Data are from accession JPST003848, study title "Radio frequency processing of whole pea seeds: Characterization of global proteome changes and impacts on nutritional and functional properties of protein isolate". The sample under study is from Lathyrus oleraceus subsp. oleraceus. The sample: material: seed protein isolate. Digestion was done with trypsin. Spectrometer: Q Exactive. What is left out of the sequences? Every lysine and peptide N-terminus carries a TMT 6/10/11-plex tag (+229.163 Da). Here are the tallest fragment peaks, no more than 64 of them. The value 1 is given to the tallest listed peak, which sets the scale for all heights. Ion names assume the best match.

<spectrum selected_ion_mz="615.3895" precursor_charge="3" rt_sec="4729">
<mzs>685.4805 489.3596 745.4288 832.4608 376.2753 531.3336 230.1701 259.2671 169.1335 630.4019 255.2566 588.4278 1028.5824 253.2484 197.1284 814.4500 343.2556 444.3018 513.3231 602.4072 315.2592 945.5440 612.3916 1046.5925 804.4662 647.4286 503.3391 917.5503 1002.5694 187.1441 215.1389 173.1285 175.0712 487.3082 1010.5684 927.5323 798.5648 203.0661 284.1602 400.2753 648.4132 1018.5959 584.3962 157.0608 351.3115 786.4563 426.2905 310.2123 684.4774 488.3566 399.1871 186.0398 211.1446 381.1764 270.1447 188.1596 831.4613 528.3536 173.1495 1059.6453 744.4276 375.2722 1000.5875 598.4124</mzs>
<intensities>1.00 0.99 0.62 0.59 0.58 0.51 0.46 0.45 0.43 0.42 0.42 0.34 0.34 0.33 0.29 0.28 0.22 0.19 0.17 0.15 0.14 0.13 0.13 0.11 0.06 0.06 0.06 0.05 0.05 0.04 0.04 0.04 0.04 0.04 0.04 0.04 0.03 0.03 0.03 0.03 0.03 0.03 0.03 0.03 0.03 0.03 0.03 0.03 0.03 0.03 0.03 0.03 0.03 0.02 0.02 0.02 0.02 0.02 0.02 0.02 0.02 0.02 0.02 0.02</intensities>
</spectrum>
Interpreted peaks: 376.2753 = y1 +K, 489.3596 = y2 +L, 588.4278 = y3 +V, 685.4805 = y4 +P, 798.5648 = y5 +L, 343.2556 = b1 +I, 444.3018 = b2 +T, 531.3336 = b3 +S, 630.4019 = b4 +V, 745.4288 = b5 +N[Deamidated], 832.4608 = b6 +S, 945.5440 = b7 +L, 1046.5925 = b8 +T, 648.4132 = y10-H2O++, 426.2905 = b2-H2O, 513.3231 = b3-H2O, 612.3916 = b4-H2O, 814.4500 = b6-H2O, 927.5323 = b7-H2O, 1028.5824 = b8-H2O, 315.2592 = a1, 503.3391 = a3, 602.4072 = a4, 804.4662 = a6, 917.5503 = a7, 1018.5959 = a8, 169.1335 = int PV-CO, 175.0712 = int N[Deamidated]S-CO, 187.1441 = int LT-CO, 197.1284 = int PV, 203.0661 = int N[Deamidated]S, 211.1446 = int LP, 215.1389 = int LT, 310.2123 = int LPV, 230.1701 = whole tag
Suggested sequence: ITSVN[Deamidated]SLTLPVLK, probability 99%
Calculated mass: 1843.1436 Da
Intensity explained: 82%
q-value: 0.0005
Observed mass: 1843.147 Da
Residues the ladder does not order: none